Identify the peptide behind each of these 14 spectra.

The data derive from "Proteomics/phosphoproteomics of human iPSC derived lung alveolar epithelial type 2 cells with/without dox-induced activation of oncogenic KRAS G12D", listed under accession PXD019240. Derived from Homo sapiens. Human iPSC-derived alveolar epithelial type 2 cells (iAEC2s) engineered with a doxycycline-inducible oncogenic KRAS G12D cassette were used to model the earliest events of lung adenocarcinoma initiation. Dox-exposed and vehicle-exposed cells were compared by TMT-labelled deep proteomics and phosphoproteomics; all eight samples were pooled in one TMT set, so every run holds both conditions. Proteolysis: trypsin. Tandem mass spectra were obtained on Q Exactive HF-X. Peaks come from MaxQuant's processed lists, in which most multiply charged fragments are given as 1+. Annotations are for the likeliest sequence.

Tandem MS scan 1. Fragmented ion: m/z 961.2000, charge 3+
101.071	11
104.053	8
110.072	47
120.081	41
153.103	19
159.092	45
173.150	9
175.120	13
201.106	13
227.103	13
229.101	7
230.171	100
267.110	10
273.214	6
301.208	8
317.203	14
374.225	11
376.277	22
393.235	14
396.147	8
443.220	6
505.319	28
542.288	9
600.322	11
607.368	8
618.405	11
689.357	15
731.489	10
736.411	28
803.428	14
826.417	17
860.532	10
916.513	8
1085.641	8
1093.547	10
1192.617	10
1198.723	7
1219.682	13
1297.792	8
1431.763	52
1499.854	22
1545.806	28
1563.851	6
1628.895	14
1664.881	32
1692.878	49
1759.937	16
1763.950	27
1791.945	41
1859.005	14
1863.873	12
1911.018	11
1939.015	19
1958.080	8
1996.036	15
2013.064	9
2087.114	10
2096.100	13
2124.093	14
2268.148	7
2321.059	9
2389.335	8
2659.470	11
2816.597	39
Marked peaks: immonium M 104.053, whole tag 230.171, a1 273.214, b1 301.208, y1 376.277, y2 505.319, b4-CH4SO 600.322, y3 618.405, y4 731.489, y5 860.532, b7-CH4SO 1085.641, b8-CH4SO 1198.723, b9-CH4SO 1297.792, b11-CH4SO 1499.854, b11 1563.851, b12-CH4SO 1628.895, b13-CH4SO 1759.937, b14-CH4SO 1859.005, b15-CH4SO 1958.080, b16-CH4SO 2087.114
Leading candidate: [+229.1629]-ATM[+15.9949]DAGK[+229.1629]LVSDEMVVELIEK[+229.1629], probability 0.90
Calculated monoisotopic mass: 2880.5797 Da
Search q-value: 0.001
From protein: Adenylate kinase 2, mitochondrial (AK2, P54819)
Location: 66-85

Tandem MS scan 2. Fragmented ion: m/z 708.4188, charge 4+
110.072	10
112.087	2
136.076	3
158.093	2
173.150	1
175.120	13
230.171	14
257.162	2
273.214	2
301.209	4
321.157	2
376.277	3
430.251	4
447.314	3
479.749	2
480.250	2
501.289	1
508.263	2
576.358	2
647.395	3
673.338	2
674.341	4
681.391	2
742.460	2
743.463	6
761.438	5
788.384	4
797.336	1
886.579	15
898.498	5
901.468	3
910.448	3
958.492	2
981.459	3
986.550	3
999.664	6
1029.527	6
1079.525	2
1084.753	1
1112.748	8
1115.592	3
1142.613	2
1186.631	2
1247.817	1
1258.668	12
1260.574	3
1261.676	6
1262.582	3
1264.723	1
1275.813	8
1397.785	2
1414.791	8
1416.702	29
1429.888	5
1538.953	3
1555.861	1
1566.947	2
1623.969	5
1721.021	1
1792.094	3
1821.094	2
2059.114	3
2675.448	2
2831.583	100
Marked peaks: immonium H 110.072, immonium Y 136.076, whole tag 230.171, y1 376.277, y2 447.314, y3 576.358, y4 647.395, y5 761.438, b4 886.579, y6 898.498, b5 999.664, a6 1084.753, b6 1112.748, a7 1247.817, y10 1264.723, b7 1275.813, b9 1429.888, a10 1538.953, y13 1555.861, b10 1566.947, b11 1623.969, b12 1721.021
Leading candidate: [+229.1629]-IK[+229.1629]ADIIYPGHGPVIHNAEAK[+229.1629], probability 0.99
Calculated monoisotopic mass: 2829.6474 Da
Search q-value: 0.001
From protein: Endoribonuclease LACTB2 (LACTB2, Q53H82)
Location: 190-209

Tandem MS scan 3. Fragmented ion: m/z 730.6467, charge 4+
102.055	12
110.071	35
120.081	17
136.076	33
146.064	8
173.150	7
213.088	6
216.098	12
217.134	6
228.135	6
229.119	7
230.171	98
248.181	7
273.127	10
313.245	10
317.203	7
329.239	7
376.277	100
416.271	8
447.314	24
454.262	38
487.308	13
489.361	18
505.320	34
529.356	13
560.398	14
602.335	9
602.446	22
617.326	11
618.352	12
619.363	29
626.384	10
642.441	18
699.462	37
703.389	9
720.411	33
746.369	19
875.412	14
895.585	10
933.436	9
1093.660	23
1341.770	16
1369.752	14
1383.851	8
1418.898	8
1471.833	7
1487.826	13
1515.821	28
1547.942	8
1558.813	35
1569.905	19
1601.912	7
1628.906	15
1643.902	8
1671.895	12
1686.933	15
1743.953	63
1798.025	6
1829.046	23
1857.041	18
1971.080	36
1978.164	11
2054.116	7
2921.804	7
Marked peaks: immonium E 102.055, immonium F 120.081, a1 146.064, int IGG 228.135, whole tag 230.171, b2 273.127, y1 376.277, y2-H2O 487.308, y2 505.320, y3-NH3 602.335, y3 619.363, y4-NH3 703.389, y4 720.411, a11 1487.826, b11 1515.821, b12 1628.906, b17-NH3 2054.116
Leading candidate: [+42.0106]-MVEADRPGK[+229.1629]LFIGGLNTETNEK[+229.1629], probability 0.90
Calculated monoisotopic mass: 2918.5577 Da
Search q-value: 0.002

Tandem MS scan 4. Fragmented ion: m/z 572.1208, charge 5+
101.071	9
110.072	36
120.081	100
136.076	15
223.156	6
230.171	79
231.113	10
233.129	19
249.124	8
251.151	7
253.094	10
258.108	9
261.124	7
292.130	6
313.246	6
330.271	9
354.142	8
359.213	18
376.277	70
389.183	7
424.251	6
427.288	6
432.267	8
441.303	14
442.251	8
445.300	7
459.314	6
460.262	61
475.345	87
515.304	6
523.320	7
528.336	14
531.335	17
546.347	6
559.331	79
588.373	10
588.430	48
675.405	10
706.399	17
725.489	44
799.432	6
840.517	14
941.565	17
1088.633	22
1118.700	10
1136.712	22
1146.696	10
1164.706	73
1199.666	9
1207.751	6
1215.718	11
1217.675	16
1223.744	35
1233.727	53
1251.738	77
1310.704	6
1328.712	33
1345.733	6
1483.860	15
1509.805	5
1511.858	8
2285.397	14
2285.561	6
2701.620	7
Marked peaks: immonium Q 101.071, immonium H 110.072, immonium F 120.081, immonium Y 136.076, int HL-CO 223.156, whole tag 230.171, int FT-H2O 231.113, int PY-CO 233.129, int FT 249.124, int HL 251.151, int DH 253.094, int QE 258.108, int PY 261.124, int YQ 292.130, int TDH 354.142, b1 359.213, y1 376.277, int PYQ 389.183, int K[+229.1629]S-H2O 427.288, a2 432.267, int TK[+229.1629]-H2O 441.303, b2-H2O 442.251, int K[+229.1629]S 445.300, int TK[+229.1629] 459.314, b2 460.262, y2 475.345, int TK[+229.1629]S-H2O 528.336, a3 531.335, int TK[+229.1629]S 546.347, b3 559.331, y3 588.430, b4 706.399, y4 725.489, y5 840.517, y6 941.565, y7 1088.633, a6 1136.712, b6-H2O 1146.696, b6 1164.706, y8-H2O 1199.666, y8 1217.675, a7 1223.744, b7-H2O 1233.727, b7 1251.738, y9-NH3 1328.712, y9 1345.733, a9 1483.860, b9 1511.858
Leading candidate: [+229.1629]-ETVFTK[+229.1629]SPYQEFTDHLVK[+229.1629], probability 0.99
Calculated monoisotopic mass: 2855.5678 Da
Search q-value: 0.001
From protein: Small ribosomal subunit protein uS5 (RPS2, P15880)
Location: 258-275

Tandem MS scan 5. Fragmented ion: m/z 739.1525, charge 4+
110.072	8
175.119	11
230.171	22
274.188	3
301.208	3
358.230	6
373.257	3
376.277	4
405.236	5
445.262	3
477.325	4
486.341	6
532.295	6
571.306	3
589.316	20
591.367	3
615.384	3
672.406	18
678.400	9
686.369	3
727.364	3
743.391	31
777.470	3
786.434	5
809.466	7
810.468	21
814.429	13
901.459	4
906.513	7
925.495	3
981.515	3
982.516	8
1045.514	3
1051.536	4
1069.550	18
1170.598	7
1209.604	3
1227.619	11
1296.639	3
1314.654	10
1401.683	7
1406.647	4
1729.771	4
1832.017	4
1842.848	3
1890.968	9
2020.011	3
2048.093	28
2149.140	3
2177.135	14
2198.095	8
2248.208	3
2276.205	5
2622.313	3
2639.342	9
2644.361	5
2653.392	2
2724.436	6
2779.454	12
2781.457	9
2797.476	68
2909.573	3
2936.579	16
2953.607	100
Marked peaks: whole tag 230.171, b1 301.208, y1 376.277, y2 477.325, y3 591.367, y4 678.400, b5-H2O 727.364, y5 777.470, y6 906.513, b10 1832.017, b12 2048.093, a13 2149.140, b13 2177.135, a14 2248.208, b14 2276.205, y17 2653.392, parent 2953.607
Leading candidate: [+229.1629]-ASENNENK[+229.1629]K[+229.1629]ETDEVSNTK[+229.1629], probability 0.90
Calculated monoisotopic mass: 2952.5811 Da
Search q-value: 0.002
From protein: Protein PRRC2C (PRRC2C, Q9Y520)
Location: 357-374

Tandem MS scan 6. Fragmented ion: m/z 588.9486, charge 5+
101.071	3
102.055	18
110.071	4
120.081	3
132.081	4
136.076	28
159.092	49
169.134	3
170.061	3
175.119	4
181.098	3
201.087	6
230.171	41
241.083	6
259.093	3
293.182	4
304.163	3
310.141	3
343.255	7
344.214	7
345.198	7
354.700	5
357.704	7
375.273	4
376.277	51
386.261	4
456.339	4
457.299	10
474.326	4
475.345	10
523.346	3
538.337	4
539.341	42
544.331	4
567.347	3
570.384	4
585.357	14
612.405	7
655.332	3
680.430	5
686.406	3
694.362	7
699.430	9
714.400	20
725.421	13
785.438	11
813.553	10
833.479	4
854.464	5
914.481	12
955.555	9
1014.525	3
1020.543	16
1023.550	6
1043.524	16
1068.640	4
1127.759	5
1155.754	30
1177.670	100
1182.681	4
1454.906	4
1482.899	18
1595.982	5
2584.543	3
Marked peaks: immonium Q 101.071, immonium E 102.055, immonium H 110.071, immonium Y 136.076, whole tag 230.171, b1 343.255, y1 376.277, b2 456.339, y2 475.345, b3 570.384, y3 612.405, b4 699.430, y12-H2O^2 785.438, y7 955.555, y8 1068.640, a6 1127.759, b6 1155.754, y17-NH3^2 1177.670, y9 1182.681, a9 1454.906, b9 1482.899, b10 1595.982
Leading candidate: [+229.1629]-IINEVK[+229.1629]PTEIYNLGAQSHVK[+229.1629], probability 0.99
Calculated monoisotopic mass: 2939.7053 Da
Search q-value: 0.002
From protein: GDP-mannose 4,6 dehydratase (GMDS, O60547)
Location: 96-115

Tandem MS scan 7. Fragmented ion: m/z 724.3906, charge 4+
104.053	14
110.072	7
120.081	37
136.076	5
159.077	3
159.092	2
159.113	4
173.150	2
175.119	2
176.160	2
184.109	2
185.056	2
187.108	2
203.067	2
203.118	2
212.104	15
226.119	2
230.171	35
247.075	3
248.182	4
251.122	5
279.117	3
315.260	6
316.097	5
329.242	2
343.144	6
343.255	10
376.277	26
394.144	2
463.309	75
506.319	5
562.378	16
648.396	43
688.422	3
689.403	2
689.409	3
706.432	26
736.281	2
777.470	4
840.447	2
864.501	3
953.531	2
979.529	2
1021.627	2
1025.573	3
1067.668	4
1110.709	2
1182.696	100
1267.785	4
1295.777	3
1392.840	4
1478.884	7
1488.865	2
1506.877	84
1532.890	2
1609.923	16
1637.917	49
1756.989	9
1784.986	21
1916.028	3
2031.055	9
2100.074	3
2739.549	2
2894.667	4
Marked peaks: immonium M 104.053, immonium F 120.081, immonium Y 136.076, int SA 159.077, int SV-CO 159.113, int PN-CO 184.109, int DS-H2O 185.056, int SV 187.108, int DS 203.067, int PN 212.104, whole tag 230.171, int MD 247.075, int MF-CO 251.122, int MF 279.117, a1 315.260, int PNM 343.144, b1 343.255, y1 376.277, int FMD 394.144, y2 463.309, b2 506.319, y3 562.378, b7^2 648.396, y5-H2O 688.422, y5-NH3 689.403, y5 706.432, int PNMFMD 736.281, y6 777.470, y7 864.501, y8 979.529, b5 1067.668, b6 1182.696, a7 1267.785, b7 1295.777, b8 1392.840, a9 1478.884, b9-H2O 1488.865, b9 1506.877, a10 1609.923, b10 1637.917, a11 1756.989, b11 1784.986, b12 1916.028, b13 2031.055, b14-H2O 2100.074
Leading candidate: [+229.1629]-IYFGK[+229.1629]DIPNMFMDSAGSVSK[+229.1629], probability 0.99
Calculated monoisotopic mass: 2893.5327 Da
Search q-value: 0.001
From protein: Erlin-2 (ERLIN2, O94905)
Location: 295-314

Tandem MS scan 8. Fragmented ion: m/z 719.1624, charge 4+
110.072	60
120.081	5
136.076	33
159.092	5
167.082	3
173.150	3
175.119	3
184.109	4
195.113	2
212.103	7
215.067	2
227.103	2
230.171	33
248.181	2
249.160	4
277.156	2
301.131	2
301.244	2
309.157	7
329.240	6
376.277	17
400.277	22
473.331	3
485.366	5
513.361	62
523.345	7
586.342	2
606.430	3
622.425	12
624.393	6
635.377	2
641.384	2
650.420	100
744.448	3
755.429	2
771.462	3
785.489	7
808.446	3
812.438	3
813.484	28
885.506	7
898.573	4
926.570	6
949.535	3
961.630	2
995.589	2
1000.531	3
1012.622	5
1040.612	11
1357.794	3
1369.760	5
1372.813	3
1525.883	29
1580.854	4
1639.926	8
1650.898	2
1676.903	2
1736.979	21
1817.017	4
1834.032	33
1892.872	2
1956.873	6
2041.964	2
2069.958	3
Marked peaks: immonium H 110.072, immonium F 120.081, immonium Y 136.076, int NP-CO 184.109, int PP 195.113, int NP 212.103, whole tag 230.171, int YI-CO 249.160, int YI 277.156, int HY 301.131, a1 301.244, int NPP 309.157, b1 329.240, y1 376.277, b2 400.277, a3 485.366, b3 513.361, y2 523.345, a4 622.425, y3 624.393, int PAK[+229.1629]D 641.384, b4 650.420, int PAK[+229.1629]DN 755.429, y4 771.462, a5 785.489, b5 813.484, y5 885.506, a6 898.573, b6 926.570, y6 1000.531, a7 1012.622, b7 1040.612, y7 1357.794, y9 1525.883, y10 1639.926, y11 1736.979, y12-NH3 1817.017, y12 1834.032
Leading candidate: [+229.1629]-VAIHYINPPNPAK[+229.1629]DNFTFK[+229.1629], probability 0.99
Calculated monoisotopic mass: 2872.6208 Da
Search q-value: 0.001
From protein: mRNA export factor RAE1 (RAE1, P78406)
Location: 240-258

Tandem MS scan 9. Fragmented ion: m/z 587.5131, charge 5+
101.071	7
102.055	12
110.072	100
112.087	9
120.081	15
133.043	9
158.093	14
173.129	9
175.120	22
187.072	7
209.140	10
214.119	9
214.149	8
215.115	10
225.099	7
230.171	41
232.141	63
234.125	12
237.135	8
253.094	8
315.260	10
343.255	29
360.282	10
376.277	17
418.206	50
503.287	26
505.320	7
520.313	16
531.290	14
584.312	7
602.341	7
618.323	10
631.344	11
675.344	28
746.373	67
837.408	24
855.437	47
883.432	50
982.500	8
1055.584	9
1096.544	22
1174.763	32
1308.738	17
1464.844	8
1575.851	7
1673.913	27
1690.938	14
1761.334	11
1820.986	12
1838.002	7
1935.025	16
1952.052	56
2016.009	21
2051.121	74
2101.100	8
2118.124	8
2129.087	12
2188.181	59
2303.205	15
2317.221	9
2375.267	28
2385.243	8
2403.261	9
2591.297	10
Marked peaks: immonium Q 101.071, immonium E 102.055, immonium H 110.072, immonium R-NH3 112.087, immonium F 120.081, immonium C(cam) 133.043, y1-NH3 158.093, y1 175.120, int GE 187.072, int HV-CO 209.140, int VN 214.119, y2-NH3 215.115, int DH-CO 225.099, whole tag 230.171, y2 232.141, int HV 237.135, int DH 253.094, a1 315.260, b1 343.255, y4 418.206, b2 503.287, y5 531.290, y6 618.323, b3 631.344, y7 675.344, b4 746.373, a5 855.437, b5 883.432, b6 982.500, y11 1055.584, b7 1096.544, y13 1308.738, y14 1464.844, y16-NH3 1673.913, y16 1690.938, y17-NH3 1820.986, y17 1838.002, y18-NH3 1935.025, y18 1952.052, b15-NH3 2016.009, y19 2051.121, b16-NH3 2129.087, y20 2188.181, y21 2303.205, a19 2375.267, b19-H2O 2385.243, b19 2403.261, y23 2591.297
Leading candidate: [+229.1629]-LC[+57.0215]QDHVNFPERPRPGLLGSIGEGR, probability 0.99
Calculated monoisotopic mass: 2932.5293 Da
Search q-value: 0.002
From protein: Isoform 2 of Proto-oncogene c-Rel (REL, Q04864-2)
Location: 303-326

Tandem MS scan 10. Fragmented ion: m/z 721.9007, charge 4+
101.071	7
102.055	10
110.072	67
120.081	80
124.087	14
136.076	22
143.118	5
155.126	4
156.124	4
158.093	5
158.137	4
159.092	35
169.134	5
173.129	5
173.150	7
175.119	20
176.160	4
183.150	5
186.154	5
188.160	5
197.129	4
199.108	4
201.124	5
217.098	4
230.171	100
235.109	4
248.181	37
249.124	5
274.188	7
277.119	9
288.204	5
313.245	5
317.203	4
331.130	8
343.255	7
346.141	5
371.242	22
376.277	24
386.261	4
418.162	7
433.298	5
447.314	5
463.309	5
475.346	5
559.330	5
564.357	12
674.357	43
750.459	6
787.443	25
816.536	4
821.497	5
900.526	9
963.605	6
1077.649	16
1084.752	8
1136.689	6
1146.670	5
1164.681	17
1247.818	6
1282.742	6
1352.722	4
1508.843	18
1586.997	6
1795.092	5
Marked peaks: immonium E 102.055, immonium H 110.072, immonium F 120.081, y1-NH3 158.093, y1 175.119, whole tag 230.171, y2 274.188, b1 317.203, b3 559.330, b4 674.357, b5 787.443, b6 900.526, y9 1282.742, y11 1508.843
Leading candidate: [+229.1629]-SLEDLIFESLPENASHK[+229.1629]LEVR, probability 0.90
Calculated monoisotopic mass: 2883.5748 Da
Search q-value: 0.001
From protein: Arginyl-tRNA--protein transferase 1 (ATE1, O95260)
Location: 253-273

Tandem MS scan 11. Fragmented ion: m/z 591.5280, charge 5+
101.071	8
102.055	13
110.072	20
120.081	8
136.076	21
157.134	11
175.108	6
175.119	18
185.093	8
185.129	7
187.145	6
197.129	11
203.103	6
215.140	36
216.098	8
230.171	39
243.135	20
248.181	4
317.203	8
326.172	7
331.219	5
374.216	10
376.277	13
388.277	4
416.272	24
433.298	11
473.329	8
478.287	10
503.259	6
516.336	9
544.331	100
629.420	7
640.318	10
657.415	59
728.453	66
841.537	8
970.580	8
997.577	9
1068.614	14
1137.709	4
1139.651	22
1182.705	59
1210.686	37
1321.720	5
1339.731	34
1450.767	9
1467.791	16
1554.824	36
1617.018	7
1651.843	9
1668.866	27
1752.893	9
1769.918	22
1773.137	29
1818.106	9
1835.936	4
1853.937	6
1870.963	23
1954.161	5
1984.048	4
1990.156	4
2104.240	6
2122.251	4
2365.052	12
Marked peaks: immonium Q 101.071, immonium E 102.055, immonium H 110.072, int LA-CO 157.134, int TT-CO 175.108, y1 175.119, int TT-H2O 185.093, int LA 185.129, int IT-CO 187.145, int IT-H2O 197.129, int TT 203.103, int IT 215.140, int TN 216.098, whole tag 230.171, int IE 243.135, b1 317.203, y3 374.216, a2 388.277, b2 416.272, y4 503.259, a3 516.336, b3 544.331, a4 629.420, y5 640.318, b4 657.415, b5 728.453, b6 841.537, b7 970.580, y6 997.577, y7 1068.614, y8 1139.651, y9 1210.686, y10-H2O 1321.720, y10 1339.731, y11-NH3 1450.767, y11 1467.791, y12 1554.824, y13-NH3 1651.843, y13 1668.866, y14-NH3 1752.893, y14 1769.918, y15-NH3 1853.937, y15 1870.963, y16 1984.048
Leading candidate: [+229.1629]-SVQLAIEITTNSQEAAAK[+229.1629]HEAQR, probability 0.99
Calculated monoisotopic mass: 2952.6034 Da
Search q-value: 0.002
From protein: Major vault protein (MVP, Q14764)
Location: 657-679

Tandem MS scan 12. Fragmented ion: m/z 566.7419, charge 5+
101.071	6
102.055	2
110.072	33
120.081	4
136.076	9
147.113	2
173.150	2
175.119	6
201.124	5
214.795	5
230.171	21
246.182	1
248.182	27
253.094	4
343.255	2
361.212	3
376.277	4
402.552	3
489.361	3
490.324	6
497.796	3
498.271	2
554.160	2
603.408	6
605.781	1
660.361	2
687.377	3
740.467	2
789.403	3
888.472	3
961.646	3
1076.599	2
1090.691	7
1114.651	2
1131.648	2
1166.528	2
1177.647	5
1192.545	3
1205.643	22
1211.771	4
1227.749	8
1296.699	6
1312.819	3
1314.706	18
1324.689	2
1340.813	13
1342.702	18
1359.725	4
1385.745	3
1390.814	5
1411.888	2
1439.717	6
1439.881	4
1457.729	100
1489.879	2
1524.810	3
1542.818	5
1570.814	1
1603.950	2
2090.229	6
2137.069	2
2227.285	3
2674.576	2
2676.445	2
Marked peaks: immonium E 102.055, immonium H 110.072, immonium F 120.081, immonium Y 136.076, whole tag 230.171, b1 343.255, y1 376.277, y2 489.361, b2 490.324, b3 603.408, b4 740.467, y4 961.646, y5 1090.691, b6 1211.771, y6 1227.749, a7 1312.819, b7 1340.813, y7 1390.814, a8 1411.888, b8 1439.881, y8 1489.879, y11 2090.229, y12 2227.285
Leading candidate: [+229.1629]-LFIHNK[+229.1629]EVYHEK[+229.1629]DIK[+229.1629], probability 0.99
Calculated monoisotopic mass: 2828.6724 Da
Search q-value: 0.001
From protein: Procollagen-lysine,2-oxoglutarate 5-dioxygenase 2 (PLOD2, O00469)
Location: 330-344

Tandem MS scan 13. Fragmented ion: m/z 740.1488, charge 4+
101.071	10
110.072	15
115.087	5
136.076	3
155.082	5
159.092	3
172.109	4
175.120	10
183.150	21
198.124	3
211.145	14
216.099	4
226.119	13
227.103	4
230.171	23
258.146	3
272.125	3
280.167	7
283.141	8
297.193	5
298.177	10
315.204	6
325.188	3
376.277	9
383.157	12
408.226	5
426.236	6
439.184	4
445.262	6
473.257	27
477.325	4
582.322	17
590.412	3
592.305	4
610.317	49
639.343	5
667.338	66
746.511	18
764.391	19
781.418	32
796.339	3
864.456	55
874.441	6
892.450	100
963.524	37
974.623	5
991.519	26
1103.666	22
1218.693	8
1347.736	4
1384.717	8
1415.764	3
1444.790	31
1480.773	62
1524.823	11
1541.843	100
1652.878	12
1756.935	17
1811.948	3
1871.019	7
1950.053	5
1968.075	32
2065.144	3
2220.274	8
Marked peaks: immonium Q 101.071, immonium H 110.072, int GP 155.082, int PL-CO 183.150, int PQ-CO 198.124, int PL 211.145, int SQ 216.099, int PQ 226.119, int PE 227.103, whole tag 230.171, int PLS-H2O 280.167, int GPQ 283.141, int PLS 298.177, int PQV 325.188, y1 376.277, int PLSQ 426.236, int PPED 439.184, a3 445.262, b3 473.257, y2 477.325, a4 582.322, y3 590.412, b4-H2O 592.305, b4 610.317, a5 639.343, b5 667.338, y4 746.511, b6 764.391, a7 864.456, b7-H2O 874.441, b7 892.450, a8 963.524, y6 974.623, b8 991.519, y7 1103.666, y8 1218.693, y9 1347.736, y10 1444.790, y11-NH3 1524.823, y11 1541.843, y12-NH3 1652.878, y13 1756.935, y15-NH3 1950.053
Leading candidate: [+229.1629]-GGEHGPQVPLSQPPEDELDRLTK[+229.1629], probability 0.99
Calculated monoisotopic mass: 2956.5660 Da
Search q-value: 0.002
From protein: Thyroid receptor-interacting protein 6 (TRIP6, Q15654)
Location: 239-261

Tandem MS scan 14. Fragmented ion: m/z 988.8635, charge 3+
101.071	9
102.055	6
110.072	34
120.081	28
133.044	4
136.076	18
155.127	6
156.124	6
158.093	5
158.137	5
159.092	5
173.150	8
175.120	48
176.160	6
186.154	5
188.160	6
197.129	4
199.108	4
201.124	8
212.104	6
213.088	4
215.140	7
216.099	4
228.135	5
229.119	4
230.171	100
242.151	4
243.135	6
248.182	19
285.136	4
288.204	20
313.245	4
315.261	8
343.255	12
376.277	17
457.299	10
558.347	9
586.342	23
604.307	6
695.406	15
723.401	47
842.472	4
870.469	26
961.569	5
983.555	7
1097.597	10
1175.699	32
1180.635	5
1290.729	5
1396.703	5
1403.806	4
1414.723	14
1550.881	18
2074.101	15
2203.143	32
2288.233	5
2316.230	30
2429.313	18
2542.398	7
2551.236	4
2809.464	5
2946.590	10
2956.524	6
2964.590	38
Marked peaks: immonium E 102.055, immonium H 110.072, immonium F 120.081, y1-NH3 158.093, y1 175.120, int TI-H2O 197.129, int LD-CO 201.124, int TI 215.140, int NT 216.099, int LN 228.135, int LD 229.119, whole tag 230.171, int HF 285.136, a1 315.261, b1 343.255, b2 457.299, a3 558.347, b3 586.342, y5 604.307, a4 695.406, b4 723.401, a5 842.472, b5 870.469, y6 961.569, b6 983.555, b7 1097.597, y8 1175.699, b8-H2O 1180.635, y9 1290.729, b10-H2O 1396.703, y10 1403.806, b10 1414.723, y11 1550.881, parent 2964.590
Leading candidate: [+229.1629]-LNEHFLNTTDFLDTIK[+229.1629]SNLDR, probability 0.99
Calculated monoisotopic mass: 2963.5758 Da
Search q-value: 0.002
From protein: Isocitrate dehydrogenase [NADP], mitochondrial (IDH2, P48735)
Location: 427-447